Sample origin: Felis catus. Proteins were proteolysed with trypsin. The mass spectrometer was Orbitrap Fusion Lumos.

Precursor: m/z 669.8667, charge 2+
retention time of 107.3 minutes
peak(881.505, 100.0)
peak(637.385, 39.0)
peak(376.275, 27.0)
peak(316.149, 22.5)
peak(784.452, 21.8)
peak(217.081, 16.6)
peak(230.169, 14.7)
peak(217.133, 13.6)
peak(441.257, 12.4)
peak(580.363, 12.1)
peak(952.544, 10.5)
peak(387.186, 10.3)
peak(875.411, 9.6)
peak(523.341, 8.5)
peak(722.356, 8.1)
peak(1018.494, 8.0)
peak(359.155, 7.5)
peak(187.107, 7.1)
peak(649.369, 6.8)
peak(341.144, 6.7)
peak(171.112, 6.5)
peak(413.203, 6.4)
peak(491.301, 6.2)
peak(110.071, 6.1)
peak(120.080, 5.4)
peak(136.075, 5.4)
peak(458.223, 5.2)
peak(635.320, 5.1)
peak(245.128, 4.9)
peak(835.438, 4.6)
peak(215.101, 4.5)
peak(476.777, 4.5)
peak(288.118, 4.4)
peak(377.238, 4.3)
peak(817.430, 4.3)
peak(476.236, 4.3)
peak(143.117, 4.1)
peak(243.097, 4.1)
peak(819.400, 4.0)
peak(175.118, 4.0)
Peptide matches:
1. TDVAAPFGGFK[TMT6plex]: 99%
Calculated mass: 1337.7182 Da
Precursor mass error: +0.5 ppm
Share of listed intensity explained: 76%
Backbone bonds with an ion: 9 of 10
Precursor neutral mass: 1337.719 Da
Residues whose order the peaks leave open: T1-D2
Assigned peaks: immonium F (120.080), internal VA-CO (143.117), internal VA (171.112), internal DV-CO (187.107), internal DV (215.101), b2 (217.081), internal PF-CO (217.133), intact tag (230.169), internal PF (245.128), b3 (316.149), y1 (376.275), b4 (387.186), y6^2+ (441.257), b5 (458.223), y7^2+ (476.777), y2 (523.341), y3 (580.363), y4 (637.385), y5 (784.452), y6 (881.505), y7 (952.544)